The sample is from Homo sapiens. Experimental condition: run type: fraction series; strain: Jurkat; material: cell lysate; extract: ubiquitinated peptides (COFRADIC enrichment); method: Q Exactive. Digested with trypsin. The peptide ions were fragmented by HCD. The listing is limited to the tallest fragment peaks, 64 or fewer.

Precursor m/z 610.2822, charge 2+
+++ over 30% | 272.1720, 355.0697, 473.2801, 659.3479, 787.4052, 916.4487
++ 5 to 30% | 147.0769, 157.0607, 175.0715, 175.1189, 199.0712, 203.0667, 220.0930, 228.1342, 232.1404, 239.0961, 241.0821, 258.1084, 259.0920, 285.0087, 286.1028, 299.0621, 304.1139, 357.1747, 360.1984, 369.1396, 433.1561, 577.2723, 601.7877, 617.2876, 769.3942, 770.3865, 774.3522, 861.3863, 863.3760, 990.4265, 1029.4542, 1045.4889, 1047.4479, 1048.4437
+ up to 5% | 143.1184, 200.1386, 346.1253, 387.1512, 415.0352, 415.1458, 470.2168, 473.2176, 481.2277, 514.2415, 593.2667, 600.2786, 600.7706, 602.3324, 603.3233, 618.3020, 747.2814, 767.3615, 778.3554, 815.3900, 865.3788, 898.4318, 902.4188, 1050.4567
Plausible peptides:
1) SSQ[+0.9840]EQGELQGR - 99%
Modifications: deamidation on Q3 | Elemental formula: C47H78N16O22 | Monoisotopic mass: 1218.5477 Da | Explained intensity: 51% | Source protein: Huntingtin-interacting protein 1-related protein (HIP1R, O75146) | Species: Homo sapiens | Observed mass: 1218.550 Da
Annotation:
- 659.3479: y6+
- 787.4052: y7+
- 916.4487: y8+
- 473.2801: y4+
- 232.1404: y2+
- 360.1984: y3+
- 286.1028: b3-H2O+
- 1045.4889: y9+
- 175.1189: y1+
- 770.3865: y7-NH3+
- 259.0920: internal-Q[+0.9840]E
- 433.1561: b4+
- 175.0715: b2+
- 147.0769: a2+
- 157.0607: b2-H2O+
- 304.1139: b3+
- 258.1084: internal-EQ
- 769.3942: y7-H2O+
- 369.1396: internal-Q[+0.9840]EQ-H2O
- 241.0821: internal-Q[+0.9840]E-H2O
- 387.1512: internal-Q[+0.9840]EQ
- 346.1253: internal-SQ[+0.9840]E
- 747.2814: b7+
- 898.4318: y8-H2O+
- 514.2415: y9-H2O++
- 415.1458: b4-H2O+